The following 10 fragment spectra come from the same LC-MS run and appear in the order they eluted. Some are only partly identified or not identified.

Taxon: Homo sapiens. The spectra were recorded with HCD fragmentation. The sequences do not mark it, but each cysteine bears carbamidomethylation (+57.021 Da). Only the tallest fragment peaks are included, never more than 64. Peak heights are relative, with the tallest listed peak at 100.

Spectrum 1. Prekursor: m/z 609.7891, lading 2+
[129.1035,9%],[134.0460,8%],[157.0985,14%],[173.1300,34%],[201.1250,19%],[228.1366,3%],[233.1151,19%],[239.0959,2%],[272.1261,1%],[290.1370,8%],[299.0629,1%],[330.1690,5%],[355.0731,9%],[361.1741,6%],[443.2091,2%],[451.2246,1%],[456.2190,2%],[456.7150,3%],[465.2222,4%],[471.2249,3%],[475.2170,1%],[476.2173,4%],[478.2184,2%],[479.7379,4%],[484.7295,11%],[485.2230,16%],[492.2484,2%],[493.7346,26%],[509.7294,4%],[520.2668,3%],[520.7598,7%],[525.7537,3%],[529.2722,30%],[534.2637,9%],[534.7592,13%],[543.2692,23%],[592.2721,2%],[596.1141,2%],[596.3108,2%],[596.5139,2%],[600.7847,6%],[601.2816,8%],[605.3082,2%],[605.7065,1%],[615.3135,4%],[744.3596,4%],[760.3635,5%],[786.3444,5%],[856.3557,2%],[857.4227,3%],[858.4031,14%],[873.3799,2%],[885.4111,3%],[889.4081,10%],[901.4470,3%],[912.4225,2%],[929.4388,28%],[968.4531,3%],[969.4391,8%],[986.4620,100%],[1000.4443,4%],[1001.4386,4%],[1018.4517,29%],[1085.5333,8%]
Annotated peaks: b9 986.4620 | a2 173.1300 | y9 1018.4517 | b8 929.4388 | b9²⁺ 493.7346 | b10²⁺ 543.2692 | b2 201.1250 | y2 233.1151 | b9-NH3²⁺ 485.2230 | int GV 157.0985 | b7 858.4031 | b10-NH3²⁺ 534.7592 | b9-H2O²⁺ 484.7295 | y8 889.4081 | b10-H2O²⁺ 534.2637 | int GV-CO 129.1035 | b10 1085.5333 | y3 290.1370 | y1 134.0460 | b9-NH3 969.4391 | prec-H2O²⁺ M+1 601.2816 | y4 361.1741 | prec-H2O²⁺ 600.7847 | b3 330.1690 | y7 760.3635 | b5 615.3135 | b6 744.3596 | b8²⁺ 465.2222 | y9²⁺ 509.7294 | y9-H2O 1000.4443 | b9-H2O 968.4531 | a8 901.4470 | int AGV 228.1366 | b8-NH3²⁺ 456.7150 | b8-H2O²⁺ 456.2190 | y3-H2O 272.1261 | y5 475.2170
ID: SLEERENAGVD (99%)
Modifications: none
Bonds covered: 9 of 10

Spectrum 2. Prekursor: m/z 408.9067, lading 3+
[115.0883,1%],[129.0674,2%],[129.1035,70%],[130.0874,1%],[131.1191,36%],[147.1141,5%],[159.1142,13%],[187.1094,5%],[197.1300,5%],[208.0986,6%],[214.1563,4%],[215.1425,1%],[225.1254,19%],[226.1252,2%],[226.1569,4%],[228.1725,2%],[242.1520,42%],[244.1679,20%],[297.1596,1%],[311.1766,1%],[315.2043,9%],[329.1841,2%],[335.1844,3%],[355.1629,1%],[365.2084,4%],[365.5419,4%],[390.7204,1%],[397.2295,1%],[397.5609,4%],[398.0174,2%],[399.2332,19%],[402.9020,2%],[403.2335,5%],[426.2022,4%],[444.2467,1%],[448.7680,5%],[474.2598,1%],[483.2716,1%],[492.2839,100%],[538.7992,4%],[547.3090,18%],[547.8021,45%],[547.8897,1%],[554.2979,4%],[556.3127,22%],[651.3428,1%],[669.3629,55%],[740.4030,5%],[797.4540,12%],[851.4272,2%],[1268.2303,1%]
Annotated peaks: y9²⁺ 492.2839 | y1-H2O 129.1035 | y6 669.3629 | y10-NH3²⁺ 547.8021 | b2 242.1520 | y10²⁺ 556.3127 | y2 244.1679 | y7²⁺ 399.2332 | b2-NH3 225.1254 | y10-H2O²⁺ 547.3090 | int SV-CO 159.1142 | y7 797.4540 | y3 315.2043 | y1 147.1141 | int SV 187.1094 | prec-NH3³⁺ 403.2335 | y8²⁺ 448.7680 | int PQEA 426.2022 | y2-H2O 226.1569 | a2 214.1563 | y5-H2O 554.2979 | y6²⁺ 335.1844 | prec-H2O³⁺ 402.9020 | b3 329.1841 | int VK 228.1725 | int PQE 355.1629 | y1-NH3 130.0874 | y4 444.2467 | y7-NH3²⁺ 390.7204 | b3-H2O 311.1766
ID: LQSVKPQEAPK (99%)
Modifications: none
Bonds covered: 9 of 10

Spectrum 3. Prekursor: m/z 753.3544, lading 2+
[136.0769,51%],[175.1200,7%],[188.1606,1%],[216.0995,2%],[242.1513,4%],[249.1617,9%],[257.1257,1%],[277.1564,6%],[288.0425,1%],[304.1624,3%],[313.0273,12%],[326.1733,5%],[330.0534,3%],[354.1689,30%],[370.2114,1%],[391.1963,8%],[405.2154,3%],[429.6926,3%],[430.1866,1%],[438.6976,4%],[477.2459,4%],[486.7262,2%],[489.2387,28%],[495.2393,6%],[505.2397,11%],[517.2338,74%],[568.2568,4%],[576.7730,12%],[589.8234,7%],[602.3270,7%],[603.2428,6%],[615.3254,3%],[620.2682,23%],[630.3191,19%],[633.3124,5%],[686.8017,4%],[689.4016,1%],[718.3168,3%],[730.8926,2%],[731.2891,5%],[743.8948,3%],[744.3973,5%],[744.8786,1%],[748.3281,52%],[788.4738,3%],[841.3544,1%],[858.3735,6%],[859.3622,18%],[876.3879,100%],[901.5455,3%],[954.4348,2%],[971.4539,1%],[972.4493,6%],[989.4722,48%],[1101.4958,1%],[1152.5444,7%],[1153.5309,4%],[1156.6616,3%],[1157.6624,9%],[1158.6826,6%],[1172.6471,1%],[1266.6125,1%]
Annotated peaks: y7 876.3879 | b4 517.2338 | y6 748.3281 | Y immonium 136.0769 | y8 989.4722 | b3 354.1689 | a4 489.2387 | y5 620.2682 | b5 630.3191 | y7-NH3 859.3622 | y9²⁺ 576.7730 | y4 505.2397 | int LY-CO 249.1617 | y3 391.1963 | a5 602.3270 | y9 1152.5444 | y1 175.1200 | int LY 277.1564 | y8²⁺ 495.2393 | y8-NH3 972.4493 | y7-H2O 858.3735 | y5-NH3 603.2428 | y10²⁺ 633.3124 | a3 326.1733 | y7²⁺ 438.6976 | y9-NH3²⁺ 568.2568 | int IQ 242.1513 | int YIQ 405.2154 | y7-H2O²⁺ 429.6926 | y2 304.1624 | y8-NH3²⁺ 486.7262 | int IQQ 370.2114 | int QQ 257.1257 | y8-H2O 971.4539 | y7-NH3²⁺ 430.1866
ID: (-17.03)-QELYIQQDNSER (99%)
Modifications: cyclisation to pyroglutamate on the N-terminus
Bonds covered: 10 of 11

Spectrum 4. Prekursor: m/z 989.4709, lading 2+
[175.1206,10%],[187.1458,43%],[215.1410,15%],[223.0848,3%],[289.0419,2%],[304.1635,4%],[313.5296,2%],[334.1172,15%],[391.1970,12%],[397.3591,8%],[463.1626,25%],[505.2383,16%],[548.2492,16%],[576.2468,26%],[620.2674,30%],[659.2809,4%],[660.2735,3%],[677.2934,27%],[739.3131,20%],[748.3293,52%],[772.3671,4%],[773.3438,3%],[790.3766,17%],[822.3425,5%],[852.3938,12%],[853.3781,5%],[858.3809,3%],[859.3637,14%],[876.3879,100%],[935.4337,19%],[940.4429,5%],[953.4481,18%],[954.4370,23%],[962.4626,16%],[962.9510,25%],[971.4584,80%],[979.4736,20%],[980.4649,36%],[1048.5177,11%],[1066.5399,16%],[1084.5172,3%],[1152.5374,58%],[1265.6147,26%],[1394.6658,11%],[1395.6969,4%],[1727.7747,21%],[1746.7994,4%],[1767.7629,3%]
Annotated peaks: y7 876.3879 | y9 1152.5374 | y6 748.3293 | prec-H2O²⁺ 980.4649 | y5 620.2674 | y10 1265.6147 | y4 505.2383 | y7-NH3 859.3637 | y3 391.1970 | y11 1394.6658 | y1 175.1206 | y2 304.1635 | y7-H2O 858.3809
ID: (+42.01)-LWNQELYIQQDNSER (90%)
Modifications: acetylation on the N-terminus
Bonds covered: 10 of 14

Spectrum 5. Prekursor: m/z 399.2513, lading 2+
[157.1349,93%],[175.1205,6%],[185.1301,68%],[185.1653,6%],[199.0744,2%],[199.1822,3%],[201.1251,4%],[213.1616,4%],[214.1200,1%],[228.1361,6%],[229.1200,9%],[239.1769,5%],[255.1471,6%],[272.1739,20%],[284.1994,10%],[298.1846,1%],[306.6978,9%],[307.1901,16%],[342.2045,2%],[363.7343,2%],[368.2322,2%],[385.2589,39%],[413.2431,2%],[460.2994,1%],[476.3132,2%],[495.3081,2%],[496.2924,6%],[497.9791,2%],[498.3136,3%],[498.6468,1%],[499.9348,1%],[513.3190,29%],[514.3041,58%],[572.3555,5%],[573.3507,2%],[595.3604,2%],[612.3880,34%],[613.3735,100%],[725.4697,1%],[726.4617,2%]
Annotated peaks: y5 613.3735 | a2 157.1349 | b2 185.1301 | y4 514.3041 | y3 385.2589 | y2 272.1739 | y5²⁺ 307.1901 | b3 284.1994 | int VQ(+0.98) 229.1200 | y2-NH3 255.1471 | y4-H2O 496.2924 | int LV-CO 185.1653 | y1 175.1205 | int VQ(+0.98)-CO 201.1251 | int LV 213.1616 | b4 413.2431 | y6²⁺ 363.7343 | int LVQ(+0.98) 342.2045 | y6 726.4617 | y3-NH3 368.2322
ID: ALVQ(+0.98)LPR (99%)
Modifications: deamidation on Q4
Bonds covered: 6 of 6

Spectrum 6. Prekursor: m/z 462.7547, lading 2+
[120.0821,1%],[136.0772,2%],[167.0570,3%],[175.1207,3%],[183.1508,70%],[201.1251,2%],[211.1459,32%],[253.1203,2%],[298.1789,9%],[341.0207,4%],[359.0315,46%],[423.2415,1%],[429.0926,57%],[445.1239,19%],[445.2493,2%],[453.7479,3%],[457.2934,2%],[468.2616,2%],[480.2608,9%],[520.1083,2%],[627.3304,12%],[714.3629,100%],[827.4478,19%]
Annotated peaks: y6 714.3629 | a2 183.1508 | b2 211.1459 | y7 827.4478 | y5 627.3304 | b3 298.1789 | y4 480.2608 | prec-H2O²⁺ 453.7479 | y1 175.1207 | int IS 201.1251 | b4 445.2493 | F immonium 120.0821 | y3 423.2415
ID: PISFGFTR (99%)
Modifications: none
Bonds covered: 6 of 7

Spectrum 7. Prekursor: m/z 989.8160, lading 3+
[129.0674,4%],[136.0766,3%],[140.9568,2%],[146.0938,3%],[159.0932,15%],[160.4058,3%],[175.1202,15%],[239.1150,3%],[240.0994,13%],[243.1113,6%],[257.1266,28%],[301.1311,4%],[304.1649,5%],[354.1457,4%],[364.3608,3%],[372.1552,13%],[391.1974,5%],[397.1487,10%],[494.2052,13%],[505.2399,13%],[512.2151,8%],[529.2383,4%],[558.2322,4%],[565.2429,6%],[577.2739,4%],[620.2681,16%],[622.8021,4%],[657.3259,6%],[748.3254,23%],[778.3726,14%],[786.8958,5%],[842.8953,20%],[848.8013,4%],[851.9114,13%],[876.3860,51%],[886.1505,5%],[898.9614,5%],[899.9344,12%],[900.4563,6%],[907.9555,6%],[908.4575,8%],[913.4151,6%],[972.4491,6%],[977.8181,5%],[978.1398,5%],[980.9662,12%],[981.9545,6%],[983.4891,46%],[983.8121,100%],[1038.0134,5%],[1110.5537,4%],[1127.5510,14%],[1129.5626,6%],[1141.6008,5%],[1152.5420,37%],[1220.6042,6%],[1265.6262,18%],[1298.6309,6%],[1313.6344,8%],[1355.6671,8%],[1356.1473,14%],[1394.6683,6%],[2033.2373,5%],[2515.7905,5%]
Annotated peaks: prec-H2O³⁺ 983.8121 | y7 876.3860 | y9 1152.5420 | int QQ 257.1266 | y6 748.3254 | b15-H2O²⁺ 842.8953 | y10 1265.6262 | y5 620.2681 | y1 175.1202 | W immonium 159.0932 | b15²⁺ 851.9114 | y4 505.2399 | int NQE 372.1552 | b16-NH3²⁺ 899.9344 | b16²⁺ 908.4575 | b12-H2O²⁺ 657.3259 | y8-NH3 972.4491 | int NQ 243.1113 | y11 1394.6683 | y2 304.1649 | y3 391.1974 | b18-NH3²⁺ 1038.0134 | b19²⁺ 1110.5537 | int WNQE 558.2322 | int NQE-H2O 354.1457 | int WN 301.1311 | Y immonium 136.0766
ID: QN(+0.98)GTASSRKTLWNQELYIQQDNSER (40%) or QNGTASSRKTLWN(+0.98)QELYIQQDNSER (25%) or QNGTASSRKTLWNQ(+0.98)ELYIQQDNSER (20%) or something else (15%)
Positional isomers that this scan does not fully resolve.

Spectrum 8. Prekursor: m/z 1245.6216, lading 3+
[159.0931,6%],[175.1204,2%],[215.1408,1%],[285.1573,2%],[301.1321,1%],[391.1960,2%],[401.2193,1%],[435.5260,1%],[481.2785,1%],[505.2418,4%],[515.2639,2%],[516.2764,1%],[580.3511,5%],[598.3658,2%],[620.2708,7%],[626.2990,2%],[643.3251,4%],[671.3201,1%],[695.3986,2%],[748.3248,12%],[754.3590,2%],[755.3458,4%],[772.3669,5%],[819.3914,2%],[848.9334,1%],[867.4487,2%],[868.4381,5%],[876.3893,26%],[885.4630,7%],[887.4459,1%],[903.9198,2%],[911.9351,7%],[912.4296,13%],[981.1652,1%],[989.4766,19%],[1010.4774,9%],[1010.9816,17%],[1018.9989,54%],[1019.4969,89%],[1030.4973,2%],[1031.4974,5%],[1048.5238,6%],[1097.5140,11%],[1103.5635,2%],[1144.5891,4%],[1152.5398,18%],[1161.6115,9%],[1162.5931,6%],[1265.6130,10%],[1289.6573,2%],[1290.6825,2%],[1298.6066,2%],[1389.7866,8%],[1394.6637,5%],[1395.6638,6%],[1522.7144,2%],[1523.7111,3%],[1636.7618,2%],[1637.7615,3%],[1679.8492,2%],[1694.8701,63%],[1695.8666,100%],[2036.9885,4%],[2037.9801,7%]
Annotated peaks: y16²⁺ M+1 1019.4969 | y16²⁺ 1018.9989 | y7 876.3893 | y8 989.4766 | y9 1152.5398 | y16-NH3²⁺ M+1 1010.9816 | y14²⁺ M+1 912.4296 | y6 748.3248 | y10 1265.6130 | y16-NH3²⁺ 1010.4774 | y5 620.2708 | y16 M+1 2037.9801 | y14²⁺ 911.9351 | y11 M+1 1395.6638 | b20-NH3²⁺ 1162.5931 | W immonium 159.0931 | y11 1394.6637 | y4 505.2418 | y16 2036.9885 | y13 M+1 1637.7615 | y12 M+1 1523.7111 | y12 1522.7144 | int TLWN 515.2639 | y1 175.1204 | y13 1636.7618 | y3 391.1960 | int TLW 401.2193
ID: (+42.01)-TLDLRQQNGTASSRKTLWNQELYIQQDNSER (90%)
Modifications: acetylation on the N-terminus
Bonds covered: 14 of 30

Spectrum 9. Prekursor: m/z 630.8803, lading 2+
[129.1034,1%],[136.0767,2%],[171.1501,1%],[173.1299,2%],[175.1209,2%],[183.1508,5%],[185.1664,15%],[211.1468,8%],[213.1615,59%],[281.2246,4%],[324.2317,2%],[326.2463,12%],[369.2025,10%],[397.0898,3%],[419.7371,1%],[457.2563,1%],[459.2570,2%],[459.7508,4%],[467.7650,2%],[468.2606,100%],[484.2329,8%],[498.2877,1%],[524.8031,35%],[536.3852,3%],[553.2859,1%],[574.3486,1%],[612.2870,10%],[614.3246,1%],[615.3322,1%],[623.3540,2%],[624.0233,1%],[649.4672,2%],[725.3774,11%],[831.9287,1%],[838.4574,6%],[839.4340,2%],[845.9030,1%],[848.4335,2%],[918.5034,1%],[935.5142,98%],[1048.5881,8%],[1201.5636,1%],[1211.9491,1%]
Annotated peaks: y8²⁺ 468.2606 | y8 935.5142 | b2 213.1615 | y9²⁺ 524.8031 | a2 185.1664 | b3 326.2463 | y6 725.3774 | y5 612.2870 | y3 369.2025 | y4 484.2329 | y9 1048.5881 | int IP 211.1468 | y7 838.4574 | int IP-CO 183.1508 | y8-NH3²⁺ 459.7508 | b5 536.3852 | int IPL 324.2317 | y1 175.1209 | b6 649.4672 | y7²⁺ 419.7371
ID: LVIPLIQN(+0.98)GHR (99%)
Modifications: deamidation on N8
Bonds covered: 8 of 10

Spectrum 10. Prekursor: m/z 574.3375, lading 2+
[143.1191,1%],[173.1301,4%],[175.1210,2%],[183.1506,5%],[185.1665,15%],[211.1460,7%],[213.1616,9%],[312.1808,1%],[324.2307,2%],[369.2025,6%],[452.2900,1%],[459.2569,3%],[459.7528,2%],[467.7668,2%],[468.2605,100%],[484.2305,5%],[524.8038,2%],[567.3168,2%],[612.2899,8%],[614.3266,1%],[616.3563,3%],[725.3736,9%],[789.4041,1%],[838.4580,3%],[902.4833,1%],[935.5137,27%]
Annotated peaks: y8²⁺ 468.2605 | y8 935.5137 | a2 185.1665 | y6 725.3736 | b2 213.1616 | y5 612.2899 | int IP 211.1460 | y3 369.2025 | y4 484.2305 | int IP-CO 183.1506 | y7 838.4580 | int IPL 324.2307 | int PLIQN(+0.98) 567.3168 | y9²⁺ 524.8038 | y1 175.1210 | y2 312.1808 | int PLIQ 452.2900
ID: VIPLIQN(+0.98)GHR (99%)
Modifications: deamidation on N7
Bonds covered: 9 of 9